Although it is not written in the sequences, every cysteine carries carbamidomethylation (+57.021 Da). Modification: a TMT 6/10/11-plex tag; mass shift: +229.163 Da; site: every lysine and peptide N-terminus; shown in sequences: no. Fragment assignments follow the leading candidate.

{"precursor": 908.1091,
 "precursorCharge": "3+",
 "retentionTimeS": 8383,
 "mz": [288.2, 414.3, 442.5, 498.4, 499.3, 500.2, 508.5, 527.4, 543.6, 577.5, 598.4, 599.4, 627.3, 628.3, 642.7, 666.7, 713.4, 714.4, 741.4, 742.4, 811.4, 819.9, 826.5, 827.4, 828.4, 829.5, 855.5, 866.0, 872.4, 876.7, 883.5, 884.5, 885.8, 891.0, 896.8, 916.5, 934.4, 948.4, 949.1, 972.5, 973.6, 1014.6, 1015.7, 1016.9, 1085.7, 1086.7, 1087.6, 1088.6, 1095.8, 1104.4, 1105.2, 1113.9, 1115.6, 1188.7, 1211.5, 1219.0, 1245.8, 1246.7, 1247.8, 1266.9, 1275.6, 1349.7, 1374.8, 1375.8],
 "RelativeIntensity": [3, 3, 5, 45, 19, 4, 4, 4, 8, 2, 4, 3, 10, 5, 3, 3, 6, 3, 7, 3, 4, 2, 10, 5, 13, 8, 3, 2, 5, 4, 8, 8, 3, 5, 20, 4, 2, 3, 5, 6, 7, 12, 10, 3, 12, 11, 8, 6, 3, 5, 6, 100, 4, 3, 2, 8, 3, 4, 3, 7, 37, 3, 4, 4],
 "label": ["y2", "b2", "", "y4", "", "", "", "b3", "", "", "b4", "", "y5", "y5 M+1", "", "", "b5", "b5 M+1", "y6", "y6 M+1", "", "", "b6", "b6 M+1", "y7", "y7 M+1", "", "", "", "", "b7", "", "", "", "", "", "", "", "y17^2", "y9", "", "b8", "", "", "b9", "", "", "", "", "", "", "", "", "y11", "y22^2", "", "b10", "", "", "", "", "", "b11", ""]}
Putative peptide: ALLADLGMACECTDGSSNEPLIR
Probability correct: 0.99
PTMs: only the fixed ones; Cleavages seen: 18 of 22; Protein: Protein kinase domain-containing protein (PAPYR_9050, A0ABQ8UAX5); Position in protein: 272-294; Residues the ladder does not order: T13-D14, G15-S16, P20-L21, I22-R23

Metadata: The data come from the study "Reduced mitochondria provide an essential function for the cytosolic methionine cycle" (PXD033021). The biological source of the sample is Paratrimastix pyriformis. Experimental condition: material: cells; tmt channels: differential centrifugation subcellular fractions (LOPIT). Proteins were cut into peptides with trypsin. MS2 spectra: CID, acquired on Orbitrap Fusion. The fragment scans are low resolution (about ±0.5 m/z).